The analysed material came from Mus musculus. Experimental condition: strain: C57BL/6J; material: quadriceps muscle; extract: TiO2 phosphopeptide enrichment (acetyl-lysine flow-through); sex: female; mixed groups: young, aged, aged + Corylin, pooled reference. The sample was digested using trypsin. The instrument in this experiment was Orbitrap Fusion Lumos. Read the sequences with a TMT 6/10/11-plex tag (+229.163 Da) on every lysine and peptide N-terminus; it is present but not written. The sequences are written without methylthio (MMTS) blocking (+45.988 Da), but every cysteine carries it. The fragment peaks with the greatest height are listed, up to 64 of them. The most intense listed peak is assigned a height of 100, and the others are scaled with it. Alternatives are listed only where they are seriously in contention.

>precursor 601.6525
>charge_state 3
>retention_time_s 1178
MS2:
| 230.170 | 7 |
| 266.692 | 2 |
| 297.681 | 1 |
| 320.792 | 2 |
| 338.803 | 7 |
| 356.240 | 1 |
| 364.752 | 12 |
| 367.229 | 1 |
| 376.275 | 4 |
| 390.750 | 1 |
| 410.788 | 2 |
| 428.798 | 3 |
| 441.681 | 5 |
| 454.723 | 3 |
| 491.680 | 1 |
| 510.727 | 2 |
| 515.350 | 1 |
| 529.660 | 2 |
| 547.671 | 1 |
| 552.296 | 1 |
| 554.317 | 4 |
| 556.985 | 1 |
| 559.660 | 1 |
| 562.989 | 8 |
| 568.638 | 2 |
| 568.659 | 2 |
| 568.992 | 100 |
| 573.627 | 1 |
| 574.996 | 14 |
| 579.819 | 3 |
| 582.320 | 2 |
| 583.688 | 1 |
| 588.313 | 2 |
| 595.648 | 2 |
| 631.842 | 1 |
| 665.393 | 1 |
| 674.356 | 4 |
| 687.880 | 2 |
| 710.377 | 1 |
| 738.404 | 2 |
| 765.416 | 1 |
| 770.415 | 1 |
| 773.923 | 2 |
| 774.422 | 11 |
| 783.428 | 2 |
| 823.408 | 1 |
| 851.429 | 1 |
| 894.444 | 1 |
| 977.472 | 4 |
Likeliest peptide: TSTSSTGGS(ph)PVRK - tentative, 55%; or another sequence or form - tentative, 45%
Interpreted peaks:
  230.170 cleaved tag
  266.692 y2++
  356.240 y4-NH3++
  364.752 y4++
  376.275 y1+
  515.350 y2-NH3+
  568.992 precursor-H3PO4+++
  588.313 b4-H2O+
  595.648 precursor-H2O+++
  687.880 y12-H3PO4++
  851.429 b7+
  977.472 b9-H3PO4+